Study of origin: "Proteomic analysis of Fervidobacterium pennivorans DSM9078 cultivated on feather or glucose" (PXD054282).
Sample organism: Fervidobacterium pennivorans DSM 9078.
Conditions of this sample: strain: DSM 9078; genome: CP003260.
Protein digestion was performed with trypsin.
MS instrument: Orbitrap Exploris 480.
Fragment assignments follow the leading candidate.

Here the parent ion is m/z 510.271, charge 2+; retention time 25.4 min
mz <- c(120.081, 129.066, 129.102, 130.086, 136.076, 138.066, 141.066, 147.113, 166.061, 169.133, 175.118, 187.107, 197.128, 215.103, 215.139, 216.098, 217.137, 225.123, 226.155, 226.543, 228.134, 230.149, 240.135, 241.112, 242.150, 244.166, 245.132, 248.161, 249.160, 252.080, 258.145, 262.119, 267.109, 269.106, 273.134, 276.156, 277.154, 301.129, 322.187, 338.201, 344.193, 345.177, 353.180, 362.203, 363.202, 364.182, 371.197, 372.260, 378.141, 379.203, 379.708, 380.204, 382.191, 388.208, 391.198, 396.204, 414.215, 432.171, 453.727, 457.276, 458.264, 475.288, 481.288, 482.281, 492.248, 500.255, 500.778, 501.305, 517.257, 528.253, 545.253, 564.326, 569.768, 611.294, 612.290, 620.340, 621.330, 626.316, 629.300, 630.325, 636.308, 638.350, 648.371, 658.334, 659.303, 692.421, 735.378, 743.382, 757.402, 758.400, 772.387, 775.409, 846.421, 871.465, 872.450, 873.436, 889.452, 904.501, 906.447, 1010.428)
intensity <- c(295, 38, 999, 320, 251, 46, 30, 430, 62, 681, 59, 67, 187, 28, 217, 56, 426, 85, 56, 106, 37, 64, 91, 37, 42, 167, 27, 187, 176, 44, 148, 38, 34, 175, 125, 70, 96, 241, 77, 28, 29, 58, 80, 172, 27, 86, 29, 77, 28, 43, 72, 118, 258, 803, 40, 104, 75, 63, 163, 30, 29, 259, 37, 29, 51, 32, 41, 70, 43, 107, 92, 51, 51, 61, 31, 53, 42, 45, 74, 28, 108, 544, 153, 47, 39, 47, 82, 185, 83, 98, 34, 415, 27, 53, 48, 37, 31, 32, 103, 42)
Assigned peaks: 129.102 y1-H2O, 130.086 y1-NH3, 136.076 immonium Y, 147.113 y1, 216.098 NT internal, 217.137 a2, 228.134 LN internal, 230.149 y2-H2O, 241.112 MH-CO internal, 245.132 b2, 248.161 y2, 249.160 YL-CO internal, 269.106 MH internal, 273.134 b4++, 277.154 YL internal, 301.129 HY internal, 344.193 y3-H2O, 345.177 y3-NH3, 362.203 y3, 364.182 b3-H2O, 379.203 y6-H2O++, 382.191 b3, 388.208 y6++, 391.198 YLN internal, 414.215 HYL internal, 432.171 MHY internal, 453.727 y7++, 457.276 y4-H2O, 458.264 y4-NH3, 475.288 y4, 492.248 YLNT internal, 517.257 a4, 528.253 HYLN internal, 545.253 b4, 620.340 y5-H2O, 621.330 y5-NH3, 638.350 y5, 658.334 b5, 757.402 y6-H2O, 772.387 b6, 775.409 y6, 873.436 b7, 906.447 y7
Peptide call: LMHYLNTK (secure)
Mods: none
Molecular formula: C46H74N12O12S
Theoretical neutral mass: 1018.5270 Da
Explained intensity: 61%
Source protein: Phosphoribosylaminoimidazole-succinocarboxamide synthase (purC, H9UD56)
Neutral mass: 1018.527 Da
Order taken from the database: none
Apparently also in the isolation window: ELQFEKPK, charge 2, m/z 509.78; its peaks: 244.166 y2, 372.260 y3, 501.305 y4, 648.371 y5, 872.450 b7